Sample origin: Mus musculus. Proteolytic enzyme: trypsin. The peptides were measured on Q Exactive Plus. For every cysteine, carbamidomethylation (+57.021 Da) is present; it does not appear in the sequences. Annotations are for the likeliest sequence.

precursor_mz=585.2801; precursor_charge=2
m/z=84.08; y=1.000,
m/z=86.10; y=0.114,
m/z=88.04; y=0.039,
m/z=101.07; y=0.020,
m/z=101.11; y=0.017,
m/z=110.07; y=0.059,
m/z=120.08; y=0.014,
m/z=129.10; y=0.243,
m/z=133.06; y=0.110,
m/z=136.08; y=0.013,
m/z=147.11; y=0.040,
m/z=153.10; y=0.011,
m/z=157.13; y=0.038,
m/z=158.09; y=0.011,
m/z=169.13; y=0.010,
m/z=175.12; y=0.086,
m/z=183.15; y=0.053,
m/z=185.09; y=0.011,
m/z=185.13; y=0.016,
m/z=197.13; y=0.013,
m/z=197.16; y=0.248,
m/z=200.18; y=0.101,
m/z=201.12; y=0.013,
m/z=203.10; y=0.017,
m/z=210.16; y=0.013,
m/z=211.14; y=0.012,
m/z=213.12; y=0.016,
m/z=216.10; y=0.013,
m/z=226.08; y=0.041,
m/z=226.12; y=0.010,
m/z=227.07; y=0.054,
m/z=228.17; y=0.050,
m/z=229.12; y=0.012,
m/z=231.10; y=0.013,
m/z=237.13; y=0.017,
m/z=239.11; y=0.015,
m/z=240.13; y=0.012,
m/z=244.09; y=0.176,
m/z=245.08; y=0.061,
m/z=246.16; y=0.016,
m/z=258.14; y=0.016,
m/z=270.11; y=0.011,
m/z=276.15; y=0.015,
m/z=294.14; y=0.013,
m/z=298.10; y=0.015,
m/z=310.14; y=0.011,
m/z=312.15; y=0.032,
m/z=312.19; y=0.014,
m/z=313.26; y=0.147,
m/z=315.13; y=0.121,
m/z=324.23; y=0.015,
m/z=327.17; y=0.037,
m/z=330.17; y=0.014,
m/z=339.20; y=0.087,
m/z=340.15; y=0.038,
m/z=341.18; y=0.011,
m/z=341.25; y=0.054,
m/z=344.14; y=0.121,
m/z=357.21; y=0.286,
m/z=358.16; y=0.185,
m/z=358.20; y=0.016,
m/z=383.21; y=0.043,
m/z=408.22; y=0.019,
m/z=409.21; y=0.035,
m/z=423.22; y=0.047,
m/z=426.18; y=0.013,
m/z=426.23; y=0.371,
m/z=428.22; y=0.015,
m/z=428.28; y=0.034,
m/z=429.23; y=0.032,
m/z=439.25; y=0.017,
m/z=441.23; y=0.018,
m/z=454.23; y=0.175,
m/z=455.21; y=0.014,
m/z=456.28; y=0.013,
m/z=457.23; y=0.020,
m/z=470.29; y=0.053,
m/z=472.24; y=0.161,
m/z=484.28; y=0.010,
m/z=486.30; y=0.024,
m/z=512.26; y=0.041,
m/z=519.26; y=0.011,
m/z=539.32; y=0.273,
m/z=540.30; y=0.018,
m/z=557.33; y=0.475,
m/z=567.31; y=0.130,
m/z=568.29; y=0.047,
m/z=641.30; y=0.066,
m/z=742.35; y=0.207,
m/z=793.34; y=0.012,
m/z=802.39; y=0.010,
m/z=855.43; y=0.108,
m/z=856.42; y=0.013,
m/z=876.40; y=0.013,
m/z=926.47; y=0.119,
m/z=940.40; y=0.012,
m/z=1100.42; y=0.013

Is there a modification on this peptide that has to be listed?
No, nothing to report.

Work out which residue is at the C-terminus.
Arginine, i.e. R.

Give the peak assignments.
y1: 175.12
y2: 246.16
y3: 383.21
y4: 512.26
y5: 641.30
y6: 742.35
y7: 855.43
y8: 926.47
b2: 244.09
b3: 315.13
b4: 428.22
y1-NH3: 158.09
b2-H2O: 226.08
b2-NH3: 227.07
b3-NH3: 298.10
a1: 88.04
a2: 216.10
imm L/I: 86.10
imm Q: 101.07
imm H: 110.07

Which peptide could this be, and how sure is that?
DQALTEEHAR
ID confidence: 99%

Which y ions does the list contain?
y1, y2, y3, y4, y5, y6, y7 and y8.